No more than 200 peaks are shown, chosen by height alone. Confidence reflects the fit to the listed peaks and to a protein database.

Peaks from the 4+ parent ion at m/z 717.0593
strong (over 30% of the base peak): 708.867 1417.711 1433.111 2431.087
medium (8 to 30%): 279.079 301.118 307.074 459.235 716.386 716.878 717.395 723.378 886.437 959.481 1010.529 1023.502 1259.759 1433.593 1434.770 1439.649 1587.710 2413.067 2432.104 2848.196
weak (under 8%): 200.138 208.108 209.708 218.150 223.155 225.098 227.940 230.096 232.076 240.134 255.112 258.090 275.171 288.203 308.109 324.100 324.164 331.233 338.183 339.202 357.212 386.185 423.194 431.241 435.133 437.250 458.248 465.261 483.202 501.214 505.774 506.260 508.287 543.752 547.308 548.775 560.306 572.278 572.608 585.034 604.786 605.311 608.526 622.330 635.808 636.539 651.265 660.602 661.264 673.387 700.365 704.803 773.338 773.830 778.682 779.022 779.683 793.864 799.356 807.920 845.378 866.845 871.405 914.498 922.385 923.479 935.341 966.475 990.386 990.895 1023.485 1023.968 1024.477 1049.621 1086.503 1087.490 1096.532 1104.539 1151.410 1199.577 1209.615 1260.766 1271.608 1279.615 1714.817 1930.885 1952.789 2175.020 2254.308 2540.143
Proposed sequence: C(pyrocam)YQPC(cam)KDSEKFC(cam)AGQHYTNAVYR
Confidence: 75%
Neutral mass: 2864.208 Da
Ions assigned: 2431.087 y20, 1433.111 parent(2+), 723.378 y6, 279.079 a2, 886.437 y7, 2413.067 y20-18, 2432.104 y20 iso1, 307.074 b2, 1023.502 y8, 1439.649 y12, 793.864 y13(2+), 622.330 y5, 1714.817 y14, 1930.885 y16, 435.133 b3, 608.526 y20(4+), 935.341 b7, 778.682 y19(3+), 660.602 b16(3+), 1279.615 y11, 508.287 y4, 990.386 b16(2+), 779.022 y19(3+) iso1, 338.183 y2, 604.786 y10(2+), 1151.410 b9, 501.214 int PC(cam)KD, 605.311 y5-17, 572.278 y14(3+), 990.895 b16(2+) iso1, 386.185 int PC(cam)K, 572.608 y14(3+) iso1, 437.250 y3

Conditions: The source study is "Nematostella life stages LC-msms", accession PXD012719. The material is from Nematostella vectensis. Peptides were produced with trypsin as the protease. Mass spectrometer used: Q Exactive. Where isotope peaks gave a fragment's charge, it was converted to its singly charged m/z.